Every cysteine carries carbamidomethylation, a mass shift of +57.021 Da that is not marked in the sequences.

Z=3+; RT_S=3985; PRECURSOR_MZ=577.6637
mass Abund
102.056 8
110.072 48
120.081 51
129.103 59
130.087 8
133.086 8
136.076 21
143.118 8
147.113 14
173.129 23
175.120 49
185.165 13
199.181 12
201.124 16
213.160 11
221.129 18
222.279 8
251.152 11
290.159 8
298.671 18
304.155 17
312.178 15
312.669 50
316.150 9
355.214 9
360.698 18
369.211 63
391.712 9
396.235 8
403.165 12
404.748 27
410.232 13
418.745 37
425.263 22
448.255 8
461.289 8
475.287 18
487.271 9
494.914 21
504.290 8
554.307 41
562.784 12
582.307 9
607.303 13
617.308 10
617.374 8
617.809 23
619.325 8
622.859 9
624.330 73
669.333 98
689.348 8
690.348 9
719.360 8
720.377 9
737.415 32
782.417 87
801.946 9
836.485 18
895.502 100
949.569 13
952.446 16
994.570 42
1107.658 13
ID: KMNLHLVLIDELHR
Estimated confidence: 0.99
Modifications: none
Molecular formula: C77H131N23O20S
Calculated monoisotopic mass: 1729.9661 Da
Mass error: +1.8 ppm
From protein: Exocyst complex component 4 (EXOC4, Q96A65)
Order taken from the database: M2-L4
Marked peaks: 102.056 = E immonium; 110.072 = H immonium; 175.120 = y1; 185.165 = int. LV-CO; 213.160 = int. LV; 251.152 = int. LH; 304.155 = b5-NH3++; 312.178 = y2; 312.669 = b5++; 360.698 = b6-NH3++; 369.211 = b6++; 391.712 = y6++; 410.232 = b7-NH3++; 418.745 = b7++; 425.263 = y3; 448.255 = y7++; 475.287 = b8++; 487.271 = b4; 554.307 = y4; 607.303 = b5-NH3; 622.859 = y10++; 624.330 = b5; 669.333 = y5; 737.415 = b6; 782.417 = y6; 801.946 = y13++; 836.485 = b7; 895.502 = y7; 949.569 = b8; 994.570 = y8; 1107.658 = y9

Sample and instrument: Sample organism: Homo sapiens. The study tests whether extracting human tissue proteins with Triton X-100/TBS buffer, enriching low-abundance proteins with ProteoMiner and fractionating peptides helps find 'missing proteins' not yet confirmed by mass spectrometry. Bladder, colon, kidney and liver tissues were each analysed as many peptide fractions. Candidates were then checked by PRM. Sample conditions: material: kidney tissue; method: LC-MS/MS, Q Exactive HF. The sample was digested using trypsin. Frag. method: HCD.